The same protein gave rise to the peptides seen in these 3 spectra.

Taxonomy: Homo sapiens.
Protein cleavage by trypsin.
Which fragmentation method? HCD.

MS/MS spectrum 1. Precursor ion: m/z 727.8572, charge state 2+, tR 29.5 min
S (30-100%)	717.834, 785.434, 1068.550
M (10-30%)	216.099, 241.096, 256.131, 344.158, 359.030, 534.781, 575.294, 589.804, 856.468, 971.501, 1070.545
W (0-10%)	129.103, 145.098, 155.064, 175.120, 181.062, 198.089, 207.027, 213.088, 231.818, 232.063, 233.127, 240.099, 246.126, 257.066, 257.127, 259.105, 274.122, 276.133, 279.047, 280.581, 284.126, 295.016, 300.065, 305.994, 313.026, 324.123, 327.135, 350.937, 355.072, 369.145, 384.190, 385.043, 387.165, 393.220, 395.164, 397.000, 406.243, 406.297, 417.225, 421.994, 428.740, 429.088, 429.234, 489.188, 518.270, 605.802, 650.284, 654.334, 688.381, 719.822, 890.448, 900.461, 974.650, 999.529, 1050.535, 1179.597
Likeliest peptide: [Carbamyl]-SQQPDAPLGTGANR
Confidence in the match: confident
Competing matches: -
Explained peaks:
y1: 175.120
y4: 417.225
y5: 518.270
y6: 575.294
y7: 688.381
y8: 785.434
y8^2: 393.220
y9: 856.468
y9^2: 428.740
y10: 971.501
y11: 1068.550
y11^2: 534.781
b2: 259.105
b3: 387.165
y11-H2O: 1050.535
y12-NH3: 1179.597
y12-H2O^2: 589.804
y13-NH3^2: 654.334
b2-H2O: 241.096
int(GTG-H2O): 198.089
int(PD): 213.088
int(GTG): 216.099
int(QQ): 257.127
int(PDA): 284.126
int(TGAN): 344.158

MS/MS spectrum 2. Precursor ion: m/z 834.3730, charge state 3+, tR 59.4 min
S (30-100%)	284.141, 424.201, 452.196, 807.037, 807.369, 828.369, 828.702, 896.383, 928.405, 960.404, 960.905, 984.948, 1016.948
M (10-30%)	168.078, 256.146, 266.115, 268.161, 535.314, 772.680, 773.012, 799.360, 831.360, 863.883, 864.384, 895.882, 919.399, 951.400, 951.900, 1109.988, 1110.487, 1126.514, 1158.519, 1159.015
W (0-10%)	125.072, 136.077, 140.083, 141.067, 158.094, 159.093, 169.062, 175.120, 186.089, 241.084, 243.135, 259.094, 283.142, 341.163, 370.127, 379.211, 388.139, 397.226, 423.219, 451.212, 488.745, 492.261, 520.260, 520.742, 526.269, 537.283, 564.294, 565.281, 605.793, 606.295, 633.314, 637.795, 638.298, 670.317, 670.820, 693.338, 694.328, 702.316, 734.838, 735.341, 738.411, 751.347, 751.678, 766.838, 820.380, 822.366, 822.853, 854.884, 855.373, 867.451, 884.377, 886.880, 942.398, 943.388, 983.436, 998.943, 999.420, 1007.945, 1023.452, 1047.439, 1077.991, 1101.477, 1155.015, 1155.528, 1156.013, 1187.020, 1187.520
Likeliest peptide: QGPWLEEEEEAYGWM[Oxidation]DFGRR
Confidence in the match: confident
Competing matches: -
Explained peaks:
y1: 175.120
y4: 535.314
y4^2: 268.161
y8^2: 520.742
y10^2: 637.795
y11^2: 702.316
y12^2: 766.838
y13^2: 831.360
y14^2: 895.882
y15^2: 960.404
y16^2: 1016.948
y17^2: 1109.988
y18^2: 1158.519
y18^3: 772.680
y19^2: 1187.020
b2: 186.089
b3: 283.142
y5-NH3: 633.314
y8-NH3: 1023.452
y8-CH4SO^2: 488.745
y10-CH4SO^2: 605.793
y11-CH4SO^2: 670.317
y12-CH4SO^2: 734.838
y13-CH4SO^2: 799.360
y13-NH3^2: 822.853
y14-CH4SO^2: 863.883
y14-H2O^2: 886.880
y15-CH4SO^2: 928.405
y15-H2O^2: 951.400
y16-CH4SO^2: 984.948
y16-H2O^2: 1007.945
y17-CH4SO^2: 1077.991
y17-NH3^2: 1101.477
y18-CH4SO^2: 1126.514
b2-H2O: 168.078
b2-NH3: 169.062
b3-NH3: 266.115
b4-H2O: 451.212
b4-NH3: 452.196
b5-H2O: 564.294
b5-NH3: 565.281
b6-H2O: 693.338
b6-NH3: 694.328
a2: 158.094
precursor-H2O^3: 828.369
precursor-NH3^3: 828.702
int(EE-H2O): 241.084
int(LE): 243.135
int(PW-CO): 256.146
int(EE): 259.094
int(PW): 284.141
int(GPW): 341.163
int(EEE-H2O): 370.127
int(EEE): 388.139
int(PWL): 397.226
int(PWLE): 526.269
imm Y: 136.077
imm W: 159.093
y10-CH4SO^2 13C: 606.295
y10^2 13C: 638.298
y11-CH4SO^2 13C: 670.820
y12-CH4SO^2 13C: 735.341
y18^3 13C: 773.012
y14-CH4SO^2 13C: 864.384
y14^2 13C: 896.383
y15-H2O^2 13C: 951.900
y15^2 13C: 960.905
y17^2 13C: 1110.487
y18^2 13C: 1159.015
y19^2 13C: 1187.520

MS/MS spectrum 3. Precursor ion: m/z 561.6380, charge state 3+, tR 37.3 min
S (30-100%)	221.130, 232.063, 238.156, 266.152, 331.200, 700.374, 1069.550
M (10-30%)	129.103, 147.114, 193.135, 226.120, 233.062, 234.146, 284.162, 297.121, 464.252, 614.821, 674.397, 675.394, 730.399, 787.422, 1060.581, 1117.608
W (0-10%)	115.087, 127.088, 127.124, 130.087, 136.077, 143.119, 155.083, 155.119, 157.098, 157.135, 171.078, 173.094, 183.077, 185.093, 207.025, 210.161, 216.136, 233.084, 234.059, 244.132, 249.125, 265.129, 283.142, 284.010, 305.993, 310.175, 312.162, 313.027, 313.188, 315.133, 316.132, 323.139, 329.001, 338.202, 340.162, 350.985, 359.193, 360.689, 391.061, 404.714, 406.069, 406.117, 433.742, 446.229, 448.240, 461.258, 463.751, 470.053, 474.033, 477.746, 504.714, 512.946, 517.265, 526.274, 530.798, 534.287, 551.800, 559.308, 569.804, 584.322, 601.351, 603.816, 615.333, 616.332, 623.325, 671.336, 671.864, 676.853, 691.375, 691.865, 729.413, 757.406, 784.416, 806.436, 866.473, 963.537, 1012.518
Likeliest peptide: [Acetyl]-QLGPQGPPHLVADPSK
Confidence in the match: confident
Competing matches: -
Explained peaks:
y1: 147.114
y2: 234.146
y3: 331.200
y4: 446.229
y5: 517.265
y6: 616.332
y7: 729.413
y8: 866.473
y8^2: 433.742
y9: 963.537
y10: 1060.581
y10^2: 530.798
y11: 1117.608
y11^2: 559.308
y13^2: 671.864
y14^2: 700.374
b1: 171.078
b2: 284.162
b6: 623.325
b9^2: 477.746
b10^2: 534.287
b13^2: 676.853
y1-H2O: 129.103
y1-NH3: 130.087
y2-H2O: 216.136
y3-H2O^2: 157.098
y12-NH3^2: 614.821
y14-H2O^2: 691.375
y14-NH3^2: 691.865
b2-H2O: 266.152
a3: 313.188
int(GPQ): 283.142
int(GPQG): 340.162

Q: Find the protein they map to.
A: Gastrin (GAST, P01350).

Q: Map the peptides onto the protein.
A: SQQPDAPLGTGANR (27-40), QLGPQGPPHLVADPSK (59-74), QGPWLEEEEEAYGWMDFGRR (76-95).

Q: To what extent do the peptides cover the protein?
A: 50 of its 101 residues (50%).